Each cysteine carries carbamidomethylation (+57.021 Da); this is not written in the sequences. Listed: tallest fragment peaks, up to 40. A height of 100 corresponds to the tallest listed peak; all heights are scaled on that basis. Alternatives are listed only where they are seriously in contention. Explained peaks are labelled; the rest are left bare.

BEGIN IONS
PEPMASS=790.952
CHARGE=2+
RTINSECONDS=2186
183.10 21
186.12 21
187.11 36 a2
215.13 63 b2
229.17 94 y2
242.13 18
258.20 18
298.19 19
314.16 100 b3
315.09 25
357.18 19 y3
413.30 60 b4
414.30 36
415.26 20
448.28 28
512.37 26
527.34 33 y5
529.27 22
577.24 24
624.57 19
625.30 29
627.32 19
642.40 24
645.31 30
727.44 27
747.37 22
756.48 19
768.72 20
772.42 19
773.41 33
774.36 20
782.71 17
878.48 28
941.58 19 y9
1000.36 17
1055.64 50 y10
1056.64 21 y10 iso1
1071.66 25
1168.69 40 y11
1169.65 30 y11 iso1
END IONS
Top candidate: DVVVINNSNVLGKPL
Posterior probability: 0.99
Chemical formula: C70H121N19O22 | Intensity explained: 47% | Bond coverage: 8 of 14 | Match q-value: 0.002 | Observed mass: 1579.889 Da | Specificity: one end was not made by the enzyme | Order not shown by the fragments: D1-V2, N7-V10, L11-G12, P14-L15

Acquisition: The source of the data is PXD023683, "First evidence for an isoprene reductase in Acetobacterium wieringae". The sample: organism: enrichment culture (Acetobacterium wieringae and Comamonas sp.); material: cells; medium: H2/bicarbonate minimal medium; treatment: isoprene; time: 10 days. Proteolysis was carried out with trypsin. Instrument = Orbitrap Fusion Lumos; fragmentation = HCD. Low-resolution MS/MS; allow 0.5 m/z on fragment masses.